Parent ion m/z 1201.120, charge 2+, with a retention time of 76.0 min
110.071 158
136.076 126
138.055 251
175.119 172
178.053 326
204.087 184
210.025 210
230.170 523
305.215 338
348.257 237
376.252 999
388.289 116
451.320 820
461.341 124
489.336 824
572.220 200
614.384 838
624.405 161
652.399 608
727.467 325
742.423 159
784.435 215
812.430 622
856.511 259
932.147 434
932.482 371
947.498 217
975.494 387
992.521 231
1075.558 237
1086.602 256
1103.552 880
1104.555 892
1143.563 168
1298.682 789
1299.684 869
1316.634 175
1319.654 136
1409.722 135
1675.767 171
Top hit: (+304.21)-ALYC(+57.02)YQPDTEEIYK(+304.21)
Estimated confidence: secure, 99%
Alternatives: nothing close
Calculated mass: 2400.2168 Da; Share of listed intensity explained: 75%; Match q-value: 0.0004; Observed mass: 2400.225 Da
Annotation:
| m/z | ion |
|---|---|
| 136.076 | Imm-Y |
| 305.215 | intact tag |
| 348.257 | a1 |
| 376.252 | b1 |
| 451.320 | y1 |
| 461.341 | a2 |
| 489.336 | b2 |
| 572.220 | internal PDTEE |
| 614.384 | y2 |
| 624.405 | a3 |
| 652.399 | b3 |
| 727.467 | y3 |
| 784.435 | a4 |
| 812.430 | b4 |
| 856.511 | y4 |
| 947.498 | a5 |
| 975.494 | b5 |
| 1075.558 | a6 |
| 1086.602 | y6 |
| 1103.552 | b6 |
| 1104.555 | b6 13C |
| 1298.682 | y8 |
| 1299.684 | y8 13C |
| 1409.722 | y9-17 |

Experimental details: Organisms in this study: Acyrthosiphon pisum and Mus musculus. Carbonate membrane enrichment, NEM blocking of free cysteines, Lys-C/trypsin digestion, TMTpro labelling, SDC acid precipitation, DTT de-palmitoylation and iodoacetamide alkylation, high-pH RP fractionation into 20 fractions; nanoLC C18, Orbitrap Exploris 480, HCD. For digestion, trypsin was used. Fragmentation used: HCD.